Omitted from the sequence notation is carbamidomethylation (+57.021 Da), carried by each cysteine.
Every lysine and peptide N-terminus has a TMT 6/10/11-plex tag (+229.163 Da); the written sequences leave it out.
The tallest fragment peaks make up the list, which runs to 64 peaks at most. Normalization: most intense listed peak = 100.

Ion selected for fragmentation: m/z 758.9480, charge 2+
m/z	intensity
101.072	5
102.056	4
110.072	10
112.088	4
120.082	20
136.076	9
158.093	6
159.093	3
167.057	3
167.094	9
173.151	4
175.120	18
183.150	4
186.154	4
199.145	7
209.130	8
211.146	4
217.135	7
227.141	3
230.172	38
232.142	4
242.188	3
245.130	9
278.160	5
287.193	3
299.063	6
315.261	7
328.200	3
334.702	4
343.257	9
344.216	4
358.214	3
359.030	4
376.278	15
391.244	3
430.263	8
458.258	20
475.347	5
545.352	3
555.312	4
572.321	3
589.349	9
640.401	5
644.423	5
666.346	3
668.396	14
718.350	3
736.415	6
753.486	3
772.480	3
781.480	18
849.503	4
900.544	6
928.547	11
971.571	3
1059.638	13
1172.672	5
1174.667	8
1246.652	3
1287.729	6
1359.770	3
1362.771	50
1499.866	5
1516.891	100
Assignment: GGNPLLFPFIGR
Assignment confidence: almost certain, 99%
Alternative assignments: none found
Modifications: only the fixed ones; Bonds covered: 10 of 11; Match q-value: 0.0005; Residues the ladder does not order: P8-F9
Matched peaks:
* 112.088 = immonium R-NH3
* 120.082 = immonium F
* 158.093 = y1-NH3
* 175.120 = y1
* 230.172 = tag ion
* 232.142 = y2
* 287.193 = b1
* 328.200 = y3-NH3
* 344.216 = b2
* 358.214 = int LFP
* 430.263 = a3
* 458.258 = b3
* 555.312 = b4
* 572.321 = y5-NH3
* 589.349 = y5
* 640.401 = a5
* 668.396 = b5
* 736.415 = y6
* 753.486 = a6
* 781.480 = b6
* 849.503 = y7
* 928.547 = b7
* 1059.638 = y9
* 1172.672 = b9
* 1516.891 = p

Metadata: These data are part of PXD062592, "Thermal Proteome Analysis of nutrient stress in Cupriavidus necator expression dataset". Sample organism: Cupriavidus necator H16. Recorded for this sample: strain: H16; material: cells. The proteins had been digested by trypsin. Data were collected on Q Exactive. Charge deconvolution was applied to those fragments whose charge was readable.